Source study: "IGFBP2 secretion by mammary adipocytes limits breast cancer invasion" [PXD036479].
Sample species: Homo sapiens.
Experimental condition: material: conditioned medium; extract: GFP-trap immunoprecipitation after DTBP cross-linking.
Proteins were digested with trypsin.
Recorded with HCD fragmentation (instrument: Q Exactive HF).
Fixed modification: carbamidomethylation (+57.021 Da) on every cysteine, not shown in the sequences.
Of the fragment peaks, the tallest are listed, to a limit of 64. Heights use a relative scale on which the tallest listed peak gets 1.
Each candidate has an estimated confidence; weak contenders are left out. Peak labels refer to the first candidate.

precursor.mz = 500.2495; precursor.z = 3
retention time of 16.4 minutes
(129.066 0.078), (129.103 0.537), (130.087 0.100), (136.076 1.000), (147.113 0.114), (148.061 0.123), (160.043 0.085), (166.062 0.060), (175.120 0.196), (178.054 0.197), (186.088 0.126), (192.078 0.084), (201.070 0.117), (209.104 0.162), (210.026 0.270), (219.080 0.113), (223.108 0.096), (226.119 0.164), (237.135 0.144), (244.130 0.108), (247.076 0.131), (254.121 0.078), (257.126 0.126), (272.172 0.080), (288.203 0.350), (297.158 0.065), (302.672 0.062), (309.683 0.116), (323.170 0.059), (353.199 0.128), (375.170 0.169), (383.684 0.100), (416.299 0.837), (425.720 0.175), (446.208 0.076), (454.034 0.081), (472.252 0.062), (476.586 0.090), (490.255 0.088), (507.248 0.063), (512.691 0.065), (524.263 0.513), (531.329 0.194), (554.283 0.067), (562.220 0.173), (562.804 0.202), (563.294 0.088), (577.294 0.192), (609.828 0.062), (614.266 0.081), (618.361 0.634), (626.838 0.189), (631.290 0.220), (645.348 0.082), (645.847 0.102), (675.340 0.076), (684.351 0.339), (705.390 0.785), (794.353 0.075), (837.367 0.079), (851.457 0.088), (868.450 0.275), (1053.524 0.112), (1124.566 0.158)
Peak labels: 136.076 (immonium Y), 416.299 (y3), 705.390 (y6), 618.361 (y5), 129.103 (y1-H2O), 684.351 (y12++), 868.450 (y7), 631.290 (b6), 531.329 (y4), 626.838 (y11++), 375.170 (b3), 1124.566 (y10), 247.076 (b2), 353.199 (y6++), 257.126 (int. AGQ), 186.088 (int. GQ), 309.683 (y5++), 147.113 (y1), 219.080 (a2), 244.130 (int. DK), 130.087 (y1-NH3), 614.266 (b6-NH3), 129.066 (int. AG), 675.340 (y12-H2O++), 446.208 (b4), 794.353 (b7), 554.283 (y10-NH3++), 472.252 (int. SDLR)
Sequences that fit:
* MDKAGQYSSDLRK: 99%
Mods: none | Calculated mass: 1497.7246 Da | Precursor mass error: +1.4 ppm | Backbone bonds with an ion: 10 of 12 | Protein: Complement C3 (C3, Q2UVX4) | Position in protein: 678-690 | Species: Bos taurus